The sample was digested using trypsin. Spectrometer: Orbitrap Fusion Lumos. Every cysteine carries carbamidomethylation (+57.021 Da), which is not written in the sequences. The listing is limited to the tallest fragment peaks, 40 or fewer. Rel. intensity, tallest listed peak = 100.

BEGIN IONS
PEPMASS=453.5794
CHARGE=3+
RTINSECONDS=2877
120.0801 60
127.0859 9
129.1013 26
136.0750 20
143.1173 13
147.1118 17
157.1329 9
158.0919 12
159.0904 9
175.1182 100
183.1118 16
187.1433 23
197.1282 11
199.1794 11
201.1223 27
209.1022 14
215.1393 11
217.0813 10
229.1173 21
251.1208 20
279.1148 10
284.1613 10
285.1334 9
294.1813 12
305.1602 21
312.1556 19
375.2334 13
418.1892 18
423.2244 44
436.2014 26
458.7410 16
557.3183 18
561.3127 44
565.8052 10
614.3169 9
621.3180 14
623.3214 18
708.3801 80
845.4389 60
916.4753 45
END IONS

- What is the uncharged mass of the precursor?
  1357.716 Da; that is (m/z − 1.00728) times 3.

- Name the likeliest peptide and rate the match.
  IN[+0.9840]TLAHFWTVR, 99%

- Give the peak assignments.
  175.1182 = y1 | 708.3801 = y5 | 120.0801 = immonium F | 845.4389 = y6 | 916.4753 = y7 | 561.3127 = y4 | 423.2244 = y6 2+ | 201.1223 = a2 | 187.1433 = int. TL-CO | 229.1173 = b2 | 312.1556 = b3-H2O | 623.3214 = y10 2+ | 458.7410 = y7 2+ | 209.1022 = int. AH | 375.2334 = y3 | 158.0919 = y1-NH3 | 197.1282 = int. TL-H2O | 215.1393 = int. TL | 565.8052 = y9 2+ | 217.0813 = int. N[+0.9840]T | 159.0904 = immonium W | 614.3169 = y10-H2O 2+ | 285.1334 = int. HF